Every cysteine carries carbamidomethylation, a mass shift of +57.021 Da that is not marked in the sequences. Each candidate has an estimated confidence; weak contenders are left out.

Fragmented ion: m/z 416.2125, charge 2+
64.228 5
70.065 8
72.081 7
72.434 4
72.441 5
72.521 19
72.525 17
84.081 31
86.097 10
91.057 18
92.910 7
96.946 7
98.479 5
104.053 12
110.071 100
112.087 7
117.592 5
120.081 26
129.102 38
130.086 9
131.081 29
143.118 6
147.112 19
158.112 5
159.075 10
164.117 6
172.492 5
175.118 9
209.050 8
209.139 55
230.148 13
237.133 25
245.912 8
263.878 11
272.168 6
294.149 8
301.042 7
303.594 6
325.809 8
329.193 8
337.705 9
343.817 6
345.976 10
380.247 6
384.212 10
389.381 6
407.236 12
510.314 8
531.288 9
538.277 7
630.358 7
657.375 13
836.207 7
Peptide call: HVGLMM[Oxidation]K [0.75] or HVGLM[Oxidation]MK [0.20]
The doubt is over which residue is modified.
Protein match: Uncharacterized protein (NITMOv2_3355, A0A0K2GGJ7); Taxon: Nitrospira moscoviensis; Precursor neutral mass: 830.410 Da
Peak labels (first sequence): y1 at 147.11; y2 at 294.15; b2 at 237.13; b4 at 407.24; b5 at 538.28; y1-H2O at 129.10; y1-NH3 at 130.09; y2-CH4SO at 230.15; y6-CH4SO at 630.36; a2 at 209.14; p-CH4SO++ at 384.21; immonium V at 72.08; immonium K-NH3 at 84.08; immonium L/I at 86.10; immonium M at 104.05; immonium H at 110.07

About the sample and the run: The analysed material came from Nitrospira moscoviensis. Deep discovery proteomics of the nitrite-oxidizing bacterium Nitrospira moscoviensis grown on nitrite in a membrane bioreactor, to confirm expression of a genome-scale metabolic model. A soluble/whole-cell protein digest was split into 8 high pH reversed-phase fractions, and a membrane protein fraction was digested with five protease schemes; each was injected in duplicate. Sample details: run type: fraction series; strain: M-1; genome: NZ_CP011801.1; material: cells; medium: NOB mineral salts medium with nitrite; setting: membrane bioreactor, steady state; extract: soluble protein fraction, high pH reversed-phase fractionated; fraction: high pH fraction 5. Cleaved with trypsin. Which instrument? Q Exactive.